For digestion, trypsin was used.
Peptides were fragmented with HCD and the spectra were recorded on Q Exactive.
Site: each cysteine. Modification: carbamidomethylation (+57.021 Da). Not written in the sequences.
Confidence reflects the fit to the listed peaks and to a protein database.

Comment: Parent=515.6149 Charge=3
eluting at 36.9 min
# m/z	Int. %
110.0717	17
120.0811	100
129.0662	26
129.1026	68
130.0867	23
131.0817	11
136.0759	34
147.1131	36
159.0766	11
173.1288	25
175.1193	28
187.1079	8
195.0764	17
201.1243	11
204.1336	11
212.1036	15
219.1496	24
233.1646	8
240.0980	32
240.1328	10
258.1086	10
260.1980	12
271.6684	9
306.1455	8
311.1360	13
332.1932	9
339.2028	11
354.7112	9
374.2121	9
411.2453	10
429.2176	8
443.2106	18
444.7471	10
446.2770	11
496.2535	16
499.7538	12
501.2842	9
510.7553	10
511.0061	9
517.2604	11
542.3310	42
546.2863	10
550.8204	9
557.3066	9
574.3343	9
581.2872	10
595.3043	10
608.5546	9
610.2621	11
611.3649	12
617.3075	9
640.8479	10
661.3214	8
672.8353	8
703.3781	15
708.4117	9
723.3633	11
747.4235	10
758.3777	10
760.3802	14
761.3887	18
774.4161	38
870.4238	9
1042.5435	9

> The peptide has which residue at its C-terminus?
K, lysine.

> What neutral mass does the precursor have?
The m/z less the proton mass (1.00728), all multiplied by 3, is 1543.823 Da.

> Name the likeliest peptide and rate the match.
#1 VFQKEEIEPLQGK (0.99)

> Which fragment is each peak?
120.0811 (imm F); 129.1026 (y1-H2O); 542.3310 (y5); 147.1131 (y1); 219.1496 (a2); 130.0867 (y1-NH3); 761.3887 (b6); 204.1336 (y2); 339.2028 (internal PLQ); 640.8479 (y11-H2O 2+); 332.1932 (y3); 271.6684 (y5 2+); 1042.5435 (y9); 187.1079 (y2-NH3)

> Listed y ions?
y1, y2, y3, y5 and y9.

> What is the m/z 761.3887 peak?
m/z 761.3887 is due to b6, that is, the first 6 residues (VFQKEE), charge 1+.